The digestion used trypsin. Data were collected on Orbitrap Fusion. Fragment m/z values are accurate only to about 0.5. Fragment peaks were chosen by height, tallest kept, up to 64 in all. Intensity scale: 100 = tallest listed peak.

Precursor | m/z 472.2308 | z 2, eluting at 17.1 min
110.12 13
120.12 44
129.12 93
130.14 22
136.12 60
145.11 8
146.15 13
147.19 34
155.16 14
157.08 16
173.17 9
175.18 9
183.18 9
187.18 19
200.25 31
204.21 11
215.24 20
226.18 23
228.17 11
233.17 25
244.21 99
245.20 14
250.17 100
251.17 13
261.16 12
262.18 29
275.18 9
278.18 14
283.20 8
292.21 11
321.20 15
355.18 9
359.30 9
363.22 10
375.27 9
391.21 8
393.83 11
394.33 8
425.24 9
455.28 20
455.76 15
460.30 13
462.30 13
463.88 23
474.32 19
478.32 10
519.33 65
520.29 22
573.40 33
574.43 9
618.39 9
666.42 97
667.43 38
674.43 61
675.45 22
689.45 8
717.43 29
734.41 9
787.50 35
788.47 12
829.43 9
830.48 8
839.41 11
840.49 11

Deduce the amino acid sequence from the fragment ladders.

A neutral mass of 942.447 Da follows from the precursor at m/z 472.2308 with charge 2+.

Series: y; read from: C-terminus; start: water plus a proton (19.018):
y1 147.19: +128.17 = K/Q
y2 262.18: +114.99 = D
y3 375.27: +113.09 = L/I
y4 462.30: +87.03 = S
y5 519.33: +57.03 = G
y6 666.42: +147.09 = F
y7 829.43: +163.01 = Y
The gap from the last y ion to the whole peptide (MH+) is 114.02, which corresponds to N

b-ion ladder, read starting at the N-terminus, from a single proton (1.007):
b2 278.18: +277.17 = a gap (could be N + Y, in either order)
b3 425.24: +147.06 = F

So the match is NYFGSIDK, and its mass works out to 942.445 Da. Telling L from I or K from Q takes more than these masses.

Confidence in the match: 99%
Ions assigned: 120.12 imm F | 129.12 y1-H2O | 136.12 imm Y | 147.19 y1 | 250.17 a2 | 261.16 b2-NH3 | 262.18 y2 | 278.18 b2 | 375.27 y3 | 425.24 b3 | 462.30 y4 | 519.33 y5 | 520.29 y5 isotope | 666.42 y6 | 667.43 y6 isotope | 829.43 y7